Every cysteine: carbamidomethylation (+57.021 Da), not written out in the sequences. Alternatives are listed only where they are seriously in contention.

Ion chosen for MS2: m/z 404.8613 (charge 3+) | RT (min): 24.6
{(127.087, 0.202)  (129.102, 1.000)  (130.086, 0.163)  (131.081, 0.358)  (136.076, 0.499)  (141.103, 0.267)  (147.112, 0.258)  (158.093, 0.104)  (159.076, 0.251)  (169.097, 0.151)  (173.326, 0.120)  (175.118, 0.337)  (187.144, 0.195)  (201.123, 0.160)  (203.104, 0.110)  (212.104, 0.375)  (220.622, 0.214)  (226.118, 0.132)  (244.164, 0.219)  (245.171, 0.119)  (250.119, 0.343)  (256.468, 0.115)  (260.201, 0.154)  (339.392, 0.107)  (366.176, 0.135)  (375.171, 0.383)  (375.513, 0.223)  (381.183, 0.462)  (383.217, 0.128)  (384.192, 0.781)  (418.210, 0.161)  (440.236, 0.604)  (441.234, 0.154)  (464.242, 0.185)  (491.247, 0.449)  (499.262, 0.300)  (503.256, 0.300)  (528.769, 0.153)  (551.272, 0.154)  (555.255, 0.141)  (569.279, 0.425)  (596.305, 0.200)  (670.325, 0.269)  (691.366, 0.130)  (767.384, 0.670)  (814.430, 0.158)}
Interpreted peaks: 175.118 y1; 383.217 y3; 440.236 y4; 220.622 y4++; 569.279 y5; 670.325 y6; 767.384 y7; 384.192 y7++; 381.183 y10+++; 169.097 b2; 158.093 y1-NH3; 551.272 y5-H2O; 141.103 a2; 136.076 immonium Y
Suggested sequence: APNYPTEGAHR 0.99
Modified residues: none | Chemical formula: C52H77N17O17 | Precursor mass error: -5.2 ppm | Explained intensity: 40% | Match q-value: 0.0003 | Taxon: Cricetulus griseus

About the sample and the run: In terms of species, the sample is from Cricetulus griseus. The protein sample was treated with trypsin for digestion. MS2 spectra: HCD, acquired on Orbitrap Eclipse.